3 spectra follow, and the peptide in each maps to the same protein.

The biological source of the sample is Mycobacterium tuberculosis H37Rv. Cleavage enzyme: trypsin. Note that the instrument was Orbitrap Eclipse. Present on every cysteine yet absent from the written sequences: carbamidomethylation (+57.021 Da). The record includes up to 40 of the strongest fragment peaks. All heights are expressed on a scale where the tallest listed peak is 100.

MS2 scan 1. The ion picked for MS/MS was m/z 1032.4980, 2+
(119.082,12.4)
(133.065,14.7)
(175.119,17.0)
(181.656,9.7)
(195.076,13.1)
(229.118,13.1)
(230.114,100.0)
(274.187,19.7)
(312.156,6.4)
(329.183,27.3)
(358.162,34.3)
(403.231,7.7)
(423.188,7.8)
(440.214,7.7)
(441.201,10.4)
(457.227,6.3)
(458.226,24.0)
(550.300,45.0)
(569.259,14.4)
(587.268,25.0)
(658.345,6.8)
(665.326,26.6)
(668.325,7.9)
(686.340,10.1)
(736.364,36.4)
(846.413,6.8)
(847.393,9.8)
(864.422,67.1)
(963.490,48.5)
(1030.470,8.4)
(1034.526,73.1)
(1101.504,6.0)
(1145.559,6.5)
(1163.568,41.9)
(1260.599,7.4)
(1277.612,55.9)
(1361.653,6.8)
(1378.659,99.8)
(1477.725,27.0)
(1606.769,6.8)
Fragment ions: 175.119: y1+ | 229.118: internal VE | 230.114: b2+ | 274.187: y2+ | 312.156: b3-NH3+ | 329.183: b3+ | 358.162: internal VEE | 403.231: y3+ | 440.214: b4-H2O+ | 441.201: b4-NH3+ | 457.227: internal VEEV | 458.226: b4+ | 550.300: y4+ | 569.259: b5-H2O+ | 587.268: b5+ | 658.345: a6+ | 665.326: y5+ | 668.325: b6-H2O+ | 686.340: b6+ | 736.364: y6+ | 846.413: y7-H2O+ | 847.393: y7-NH3+ | 864.422: y7+ | 963.490: y8+ | 1030.470: b9+ | 1034.526: y9+ | 1101.504: b10+ | 1145.559: y10-H2O+ | 1163.568: y10+ | 1260.599: y11-NH3+ | 1277.612: y11+ | 1378.659: y12+ | 1477.725: y13+ | 1606.769: y14+
Proposed peptide: TQVEEVTNEAVQADFEVR, 0.99

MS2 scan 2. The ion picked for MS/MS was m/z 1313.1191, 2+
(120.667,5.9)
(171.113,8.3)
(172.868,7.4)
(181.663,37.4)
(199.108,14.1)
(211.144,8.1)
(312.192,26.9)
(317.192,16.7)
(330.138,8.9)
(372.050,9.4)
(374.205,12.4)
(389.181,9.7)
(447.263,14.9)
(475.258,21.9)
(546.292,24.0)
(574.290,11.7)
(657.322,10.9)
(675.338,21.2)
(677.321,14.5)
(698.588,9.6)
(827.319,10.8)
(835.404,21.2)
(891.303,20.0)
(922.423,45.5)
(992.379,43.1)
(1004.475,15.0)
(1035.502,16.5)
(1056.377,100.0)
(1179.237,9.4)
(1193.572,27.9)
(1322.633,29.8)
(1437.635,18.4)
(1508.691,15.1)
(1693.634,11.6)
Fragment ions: 171.113: a2+ | 199.108: b2+ | 211.144: internal PL | 312.192: b3+ | 317.192: y3+ | 330.138: internal SGGQ | 374.205: internal PLY | 447.263: a4+ | 475.258: b4+ | 546.292: b5+ | 574.290: internal PLYAE | 657.322: b6-H2O+ | 675.338: b6+ | 677.321: y7+ | 835.404: y9+ | 922.423: y10+ | 1004.475: b10+ | 1035.502: y11+ | 1193.572: y13+ | 1322.633: y14+ | 1437.635: y15+ | 1508.691: y16+
Proposed peptide: TPLYAESGGQIADEGTISGTGSSEAAR, 0.99

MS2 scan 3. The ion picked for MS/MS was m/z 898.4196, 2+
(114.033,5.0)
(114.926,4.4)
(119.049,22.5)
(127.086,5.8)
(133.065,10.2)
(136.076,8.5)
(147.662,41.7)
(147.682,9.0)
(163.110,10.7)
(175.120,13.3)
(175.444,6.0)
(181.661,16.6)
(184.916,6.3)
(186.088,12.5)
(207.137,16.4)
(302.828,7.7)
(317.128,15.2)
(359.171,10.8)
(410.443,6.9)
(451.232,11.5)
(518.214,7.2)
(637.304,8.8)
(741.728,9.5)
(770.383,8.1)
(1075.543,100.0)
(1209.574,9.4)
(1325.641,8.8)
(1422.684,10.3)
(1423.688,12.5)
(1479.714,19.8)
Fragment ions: 136.076: immonium Y | 175.120: y1+ | 186.088: b2+ | 317.128: b3+ | 451.232: y3+ | 1075.543: y9+ | 1325.641: y11+ | 1422.684: y12+ | 1423.688: y12+ isotope | 1479.714: y13+
Proposed peptide: NAMGPSYPELVADFER, 0.99

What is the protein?
Alanine--tRNA ligase (alaS, P9WFW7).

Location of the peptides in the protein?
NAMGPSYPELVADFER (338-353), TPLYAESGGQIADEGTISGTGSSEAAR (511-537), TQVEEVTNEAVQADFEVR (630-647).

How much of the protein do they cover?
They cover 61 of 904 residues (7%).